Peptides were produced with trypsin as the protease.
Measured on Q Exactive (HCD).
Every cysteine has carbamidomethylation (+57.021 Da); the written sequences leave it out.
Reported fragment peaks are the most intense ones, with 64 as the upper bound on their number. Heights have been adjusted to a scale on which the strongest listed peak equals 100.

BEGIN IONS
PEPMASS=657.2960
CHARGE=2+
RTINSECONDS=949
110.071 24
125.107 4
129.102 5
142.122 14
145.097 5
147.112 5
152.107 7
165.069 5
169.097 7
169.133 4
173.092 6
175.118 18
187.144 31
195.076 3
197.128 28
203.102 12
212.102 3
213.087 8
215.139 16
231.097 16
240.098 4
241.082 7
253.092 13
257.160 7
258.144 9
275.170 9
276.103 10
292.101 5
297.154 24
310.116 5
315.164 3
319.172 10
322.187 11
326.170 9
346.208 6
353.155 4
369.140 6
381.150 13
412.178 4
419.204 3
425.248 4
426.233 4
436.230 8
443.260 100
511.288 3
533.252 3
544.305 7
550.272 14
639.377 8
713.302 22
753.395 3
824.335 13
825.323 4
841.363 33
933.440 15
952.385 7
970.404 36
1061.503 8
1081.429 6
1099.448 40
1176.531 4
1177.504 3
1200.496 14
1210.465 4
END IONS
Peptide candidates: {"LTEEQM[+31.9898]NNFR": "probable, 90%"}
Theoretical neutral mass: 1312.5718 Da
Precursor mass error: +4.3 ppm
Matched intensity: 47%
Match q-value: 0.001
Assigned peaks:
175.118 → y1
187.144 → a2
197.128 → b2-H2O
203.102 → int TE-CO
213.087 → int TE-H2O
215.139 → b2
231.097 → int TE
322.187 → y2
326.170 → b3-H2O
419.204 → y3-NH3
436.230 → y3
533.252 → y4-NH3
550.272 → y4
713.302 → y5
824.335 → y6-NH3
841.363 → y6
952.385 → y7-H2O
970.404 → y7
1081.429 → y8-H2O
1099.448 → y8
1200.496 → y9